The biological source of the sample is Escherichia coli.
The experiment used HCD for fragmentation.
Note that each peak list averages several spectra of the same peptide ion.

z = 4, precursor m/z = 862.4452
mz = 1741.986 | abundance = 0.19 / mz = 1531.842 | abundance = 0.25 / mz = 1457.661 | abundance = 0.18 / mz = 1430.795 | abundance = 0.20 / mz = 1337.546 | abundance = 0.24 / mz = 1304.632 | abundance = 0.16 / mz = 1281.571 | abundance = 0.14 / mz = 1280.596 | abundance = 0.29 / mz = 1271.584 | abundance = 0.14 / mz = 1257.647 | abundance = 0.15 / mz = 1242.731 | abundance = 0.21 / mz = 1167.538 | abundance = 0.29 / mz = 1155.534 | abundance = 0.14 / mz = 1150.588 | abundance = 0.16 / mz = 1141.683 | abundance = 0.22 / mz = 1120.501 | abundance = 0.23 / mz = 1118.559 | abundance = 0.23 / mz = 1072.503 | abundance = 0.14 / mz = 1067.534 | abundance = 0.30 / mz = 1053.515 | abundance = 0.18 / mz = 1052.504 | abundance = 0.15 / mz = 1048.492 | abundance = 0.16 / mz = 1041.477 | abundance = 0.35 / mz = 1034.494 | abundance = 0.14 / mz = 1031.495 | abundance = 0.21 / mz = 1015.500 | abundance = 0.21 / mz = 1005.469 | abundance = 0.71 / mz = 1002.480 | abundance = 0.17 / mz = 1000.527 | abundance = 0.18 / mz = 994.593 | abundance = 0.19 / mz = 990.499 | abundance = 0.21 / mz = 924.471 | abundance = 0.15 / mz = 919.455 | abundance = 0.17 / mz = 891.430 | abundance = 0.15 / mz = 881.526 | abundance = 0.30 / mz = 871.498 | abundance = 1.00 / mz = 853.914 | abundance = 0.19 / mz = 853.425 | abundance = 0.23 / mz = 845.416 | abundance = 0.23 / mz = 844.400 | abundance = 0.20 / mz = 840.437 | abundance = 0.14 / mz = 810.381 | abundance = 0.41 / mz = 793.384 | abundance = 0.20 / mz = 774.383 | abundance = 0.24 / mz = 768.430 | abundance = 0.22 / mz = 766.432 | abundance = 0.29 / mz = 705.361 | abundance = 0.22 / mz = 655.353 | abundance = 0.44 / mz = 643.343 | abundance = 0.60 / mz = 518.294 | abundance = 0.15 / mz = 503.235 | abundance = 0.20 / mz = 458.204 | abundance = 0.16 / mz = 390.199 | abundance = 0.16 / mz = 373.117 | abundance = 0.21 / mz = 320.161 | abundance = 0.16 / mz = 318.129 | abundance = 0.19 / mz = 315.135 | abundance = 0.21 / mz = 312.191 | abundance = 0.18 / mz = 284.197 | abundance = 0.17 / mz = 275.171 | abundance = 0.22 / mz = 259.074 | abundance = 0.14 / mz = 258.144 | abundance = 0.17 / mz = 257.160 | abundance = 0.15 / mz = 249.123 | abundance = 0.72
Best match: TFAQDLTNQKGEDAWPITSTTFILIHKDQK
Estimated confidence: almost certain
Share of listed intensity explained: 50%
Bond coverage: 21 of 29
Stretches of unproven order: T1-F2, D5-L6, T7-N8, Q9-K10, G11-E12, D13-A14, P16-I17, Q29-K30
Ion assignments: b(2) 249.123, y(2)-H2O 257.160, y(2)-NH3 258.144, y(2) 275.171, internal PIT 312.191, internal AQD 315.135, b(3) 320.161, y(3) 390.199, y(4) 518.294, y(16)^3+ 643.343, y(5) 655.353, y(18)^3+ 705.361, y(13)^2+ 766.432, y(6) 768.430, b(15)-H2O^2+ 844.400, y(15)^2+ 871.498, y(7) 881.526, b(8) 891.430, y(24)^3+ 924.471, y(8) 994.593, y(26)^3+ 1000.527, b(9)-NH3 1002.480, b(19)^2+ 1052.504, y(9) 1141.683, y(20)^2+ 1150.588, y(10) 1242.731, y(12) 1430.795, y(13) 1531.842, y(15) 1741.986